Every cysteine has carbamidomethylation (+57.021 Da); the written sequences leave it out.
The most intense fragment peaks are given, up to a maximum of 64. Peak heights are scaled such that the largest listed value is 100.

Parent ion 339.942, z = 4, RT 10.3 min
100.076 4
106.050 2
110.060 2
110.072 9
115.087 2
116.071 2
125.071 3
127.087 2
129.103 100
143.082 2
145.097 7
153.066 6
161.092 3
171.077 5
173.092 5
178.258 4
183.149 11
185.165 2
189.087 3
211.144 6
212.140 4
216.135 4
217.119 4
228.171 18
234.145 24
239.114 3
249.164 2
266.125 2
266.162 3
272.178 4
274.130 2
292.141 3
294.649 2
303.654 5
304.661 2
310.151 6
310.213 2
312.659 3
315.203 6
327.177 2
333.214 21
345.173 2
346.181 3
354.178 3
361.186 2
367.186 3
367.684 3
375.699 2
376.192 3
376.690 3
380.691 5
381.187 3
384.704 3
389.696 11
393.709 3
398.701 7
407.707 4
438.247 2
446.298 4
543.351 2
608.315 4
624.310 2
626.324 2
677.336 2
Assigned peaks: y1+ +S = 106.05; y2+ +K = 234.15; y3+ +V = 333.21; y4+ +I = 446.30; y5+ +P = 543.35; y5++ = 272.18; b2+ +AT = 173.09; b3+ +H = 310.15; b4+ +K = 438.25; b6+ +TS = 626.32; b8++ +TS = 407.71; y2-H2O+ = 216.14; y2-NH3+ = 217.12; y3-H2O+ = 315.20; b3-H2O+ = 292.14; b6-H2O+ = 608.32; b6-H2O++ = 304.66; b8-H2O++ = 398.70; a2+ = 145.10; internal PIV = 310.21; H immonium = 110.07
ID: ATHKTSTSPIVKS
Confidence: very strong, 99%
Could also be: none
PTMs: none | Elemental formula: C58H101N17O20 | Theoretical neutral mass: 1355.7409 Da | Backbone bonds with an ion: 9 of 12 | Precursor neutral mass: 1355.739 Da | Order taken from the database: A1-T2, T5-S6, T7-S8

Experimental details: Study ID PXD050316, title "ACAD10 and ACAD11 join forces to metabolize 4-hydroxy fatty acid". This one is from Homo sapiens. The sample: material: cell lysate affinity pull-down; extract: anti-HA pull-down. The digest was prepared with Glu-C. Instrument = Orbitrap Fusion Lumos; fragmentation = HCD.